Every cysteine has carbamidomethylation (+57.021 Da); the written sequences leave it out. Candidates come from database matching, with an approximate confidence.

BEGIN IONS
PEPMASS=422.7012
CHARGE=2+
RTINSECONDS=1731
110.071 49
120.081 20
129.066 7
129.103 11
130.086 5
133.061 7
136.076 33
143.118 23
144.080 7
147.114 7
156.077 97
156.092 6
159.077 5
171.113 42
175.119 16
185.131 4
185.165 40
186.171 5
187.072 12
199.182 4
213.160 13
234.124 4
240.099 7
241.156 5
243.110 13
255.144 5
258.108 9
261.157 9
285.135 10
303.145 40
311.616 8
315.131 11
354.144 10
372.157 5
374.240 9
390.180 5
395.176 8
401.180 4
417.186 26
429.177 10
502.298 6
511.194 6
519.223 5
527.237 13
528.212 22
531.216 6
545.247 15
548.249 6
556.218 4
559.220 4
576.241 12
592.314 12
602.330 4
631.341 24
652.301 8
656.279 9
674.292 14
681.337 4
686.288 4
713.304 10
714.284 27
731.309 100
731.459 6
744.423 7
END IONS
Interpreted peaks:
- 156.077: y1 +H
- 303.145: y2 +F
- 417.186: y3 +N
- 545.247: y4 +Q
- 674.292: y5 +E
- 731.309: y6 +G
- 171.113: b2 +LG
- 285.135: y2-H2O
- 527.237: y4-H2O
- 656.279: y5-H2O
- 713.304: y6-H2O
- 714.284: y6-NH3
- 143.118: a2
- 159.077: int. GE-CO
- 187.072: int. GE
- 240.099: int. EQ-H2O
- 243.110: int. QN
- 258.108: int. EQ
- 315.131: int. GEQ
- 390.180: int. QNF
- 519.223: int. EQNF
- 110.071: imm H
- 120.081: imm F
Call: LGEQNFH
Certainty: almost certain, 99%
PTMs: none
Chemical formula: C37H53N11O12
Theoretical neutral mass: 843.3875 Da
Mass error: +0.4 ppm
Explained intensity: 60%
Bond coverage: 6 of 6
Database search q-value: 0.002
Source protein: Collagen alpha-2(VI) chain (COL6A2, P12110)
Position in protein: 844-850
Precursor neutral mass: 843.388 Da
Specificity: one end was not made by the enzyme
Order not shown by the fragments: none

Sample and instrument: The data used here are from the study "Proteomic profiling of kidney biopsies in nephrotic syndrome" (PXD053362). The sample is from Homo sapiens. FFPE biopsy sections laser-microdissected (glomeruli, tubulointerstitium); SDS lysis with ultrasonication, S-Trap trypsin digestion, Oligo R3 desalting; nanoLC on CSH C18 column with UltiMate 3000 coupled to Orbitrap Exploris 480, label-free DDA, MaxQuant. Recorded for this sample: material: laser-microdissected kidney biopsy tissue (FFPE); clinical group: idiopathic nephrotic syndrome. enzyme=trypsin. Which instrument and fragmentation? Orbitrap Exploris 480 and HCD.